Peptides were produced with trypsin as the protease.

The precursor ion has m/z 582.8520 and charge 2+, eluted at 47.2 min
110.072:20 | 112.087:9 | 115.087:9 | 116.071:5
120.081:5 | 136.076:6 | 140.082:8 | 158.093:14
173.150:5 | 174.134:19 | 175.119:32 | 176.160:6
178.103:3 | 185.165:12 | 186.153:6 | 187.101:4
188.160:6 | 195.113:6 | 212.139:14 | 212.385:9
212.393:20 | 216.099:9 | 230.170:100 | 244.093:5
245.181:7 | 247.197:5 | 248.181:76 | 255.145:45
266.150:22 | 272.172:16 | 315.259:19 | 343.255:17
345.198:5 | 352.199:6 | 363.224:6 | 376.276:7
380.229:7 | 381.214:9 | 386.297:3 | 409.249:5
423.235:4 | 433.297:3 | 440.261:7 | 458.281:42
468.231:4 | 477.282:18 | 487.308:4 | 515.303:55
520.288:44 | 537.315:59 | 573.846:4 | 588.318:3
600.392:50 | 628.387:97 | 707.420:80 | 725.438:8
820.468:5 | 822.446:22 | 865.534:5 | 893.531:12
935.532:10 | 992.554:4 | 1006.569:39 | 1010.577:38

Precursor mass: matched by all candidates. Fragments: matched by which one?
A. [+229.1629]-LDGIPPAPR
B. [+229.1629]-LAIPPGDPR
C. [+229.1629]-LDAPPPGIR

[+229.1629]-LDGIPPAPR, labeled A. The b and y ion matches total 12 for A, 5 for B and 6 for C.

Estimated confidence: 0.99
Ions assigned: imm(R-NH3) 112.087, y1-NH3 158.093, y1 175.119, int. PP 195.113, tag ion 230.170, y2-NH3 255.145, int. PPA 266.150, y2 272.172, a1 315.259, b1 343.255, y4-NH3 423.235, y4 440.261, b2 458.281, a3 487.308, b3 515.303, y5-NH3 520.288, y5 537.315, parent-H2O^2 573.846, a4 600.392, b4 628.387, y7 707.420, b5 725.438, y8 822.446, a7 865.534, b7 893.531